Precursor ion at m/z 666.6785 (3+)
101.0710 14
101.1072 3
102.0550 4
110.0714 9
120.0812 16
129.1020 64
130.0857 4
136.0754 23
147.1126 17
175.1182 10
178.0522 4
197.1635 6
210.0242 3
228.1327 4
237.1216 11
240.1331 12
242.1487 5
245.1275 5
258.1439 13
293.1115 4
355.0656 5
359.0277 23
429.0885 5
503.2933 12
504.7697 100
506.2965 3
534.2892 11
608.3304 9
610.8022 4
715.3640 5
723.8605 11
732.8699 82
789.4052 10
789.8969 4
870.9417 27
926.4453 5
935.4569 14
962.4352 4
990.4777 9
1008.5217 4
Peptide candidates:
1. KEYIPFPDHRPDQISR, 0.99
Calculated monoisotopic mass: 1997.0119 Da; Precursor mass error: +0.9 ppm; Intensity explained: 72%; Protein: Cilia- and flagella-associated protein 107 (CFAP107, Q8N1D5); Protein's organism: Homo sapiens
Fragment annotation:
101.0710 imm Q
101.1072 a1
102.0550 imm E
110.0714 imm H
120.0812 imm F
136.0754 imm Y
175.1182 y1
240.1331 b2-H2O
242.1487 QI internal
245.1275 y2-NH3
258.1439 b2
293.1115 EY internal
503.2933 y4
504.7697 y8(2+)
506.2965 a4
534.2892 b4
610.8022 y10(2+)
715.3640 y6
723.8605 y12-H2O(2+)
732.8699 y12(2+)
789.4052 y13(2+)
870.9417 y14(2+)
926.4453 y15-H2O(2+)
935.4569 y15(2+)
990.4777 b8
1008.5217 y8

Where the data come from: Origin (species): Homo sapiens. Conditions of this sample: material: ejaculated spermatozoa. For digestion, trypsin was used. These are HCD spectra.